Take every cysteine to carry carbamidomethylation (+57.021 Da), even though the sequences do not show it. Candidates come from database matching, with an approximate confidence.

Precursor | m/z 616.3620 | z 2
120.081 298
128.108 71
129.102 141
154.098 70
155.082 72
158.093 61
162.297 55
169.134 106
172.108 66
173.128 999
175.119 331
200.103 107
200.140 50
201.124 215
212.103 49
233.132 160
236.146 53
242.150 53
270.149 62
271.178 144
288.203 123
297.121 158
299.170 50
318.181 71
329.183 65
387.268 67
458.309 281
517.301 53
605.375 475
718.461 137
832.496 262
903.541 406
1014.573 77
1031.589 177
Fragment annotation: 173.13 -> a2+ | 605.38 -> y5+ | 903.54 -> y8+ | 175.12 -> y1+ | 120.08 -> immonium F | 458.31 -> y4+ | 832.50 -> y7+ | 201.12 -> b2+ | 1031.59 -> y9+ | 271.18 -> y2-NH3+ | 718.46 -> y6+ | 288.20 -> y2+ | 200.10 -> int(QA) | 1014.57 -> y9-NH3+ | 318.18 -> int(FAV) | 387.27 -> y3+ | 172.11 -> int(QA-CO) | 329.18 -> b3+ | 158.09 -> y1-NH3+ | 242.15 -> int(LQ) | 299.17 -> int(ANL)
Rank 1: SLQANLFAVLR, 99%
Molecular formula: C56H94N16O15 | Monoisotopic mass: 1230.7085 Da | Mass error: +0.8 ppm | Matched intensity: 80% | Bonds covered: 9 of 10 | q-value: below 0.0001 | Source protein: Pyrimidine/purine nucleotide 5'-monophosphate nucleosidase (PMI2297, B4F2E5) | Taxon: Proteus mirabilis | Measured neutral mass: 1230.709 Da | Order taken from the database: S1-L2

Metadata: Species listed for the study: Candida albicans and Proteus mirabilis HI4320. Sample conditions: strain: HI4320; medium: KBM cell culture medium; treatment: none (unconditioned medium); time: 5 h. Protein digestion was performed with trypsin. Mass spectrometer: Q Exactive HF.